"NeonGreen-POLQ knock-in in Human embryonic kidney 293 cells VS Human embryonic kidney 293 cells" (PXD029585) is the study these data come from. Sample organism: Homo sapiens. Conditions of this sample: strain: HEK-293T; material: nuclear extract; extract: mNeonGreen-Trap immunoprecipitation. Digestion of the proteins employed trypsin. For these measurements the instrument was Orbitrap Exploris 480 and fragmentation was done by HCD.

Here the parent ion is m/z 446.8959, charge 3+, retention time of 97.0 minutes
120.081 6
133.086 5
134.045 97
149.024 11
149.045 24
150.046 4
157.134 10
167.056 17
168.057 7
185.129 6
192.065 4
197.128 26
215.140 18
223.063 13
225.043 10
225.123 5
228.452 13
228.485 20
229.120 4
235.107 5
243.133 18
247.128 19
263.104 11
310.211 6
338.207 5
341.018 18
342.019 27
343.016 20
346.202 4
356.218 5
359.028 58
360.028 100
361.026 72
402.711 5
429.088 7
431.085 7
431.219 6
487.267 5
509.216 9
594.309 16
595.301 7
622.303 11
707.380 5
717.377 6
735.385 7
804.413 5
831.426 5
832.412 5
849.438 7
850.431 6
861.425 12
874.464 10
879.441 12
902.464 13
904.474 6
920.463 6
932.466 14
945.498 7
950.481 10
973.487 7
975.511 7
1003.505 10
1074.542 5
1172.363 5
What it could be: {"ELIEIISGAAALD with an aluminium ion in place of three protons (+23.958 Da) (unlocalised)": "good, 90%"}
From protein: ATP synthase F(1) complex subunit gamma, mitochondrial (ATP5F1C, P36542); Position in protein: 286-298; Taxon: Homo sapiens; Observed mass: 1337.666 Da
Ions assigned:
y1 134.045
a2 215.140
b2-H2O 225.123
y2-H2O 229.120
b2 243.133
y2 247.128
b3-H2O 338.207
b3 356.218
b4 509.216
a5 594.309
b5 622.303
y8 717.377
b6 735.385
b7-H2O 804.413
b8-H2O 861.425
b8 879.441
b9-H2O 932.466
b9 950.481
b10-H2O 1003.505
b11-H2O 1074.542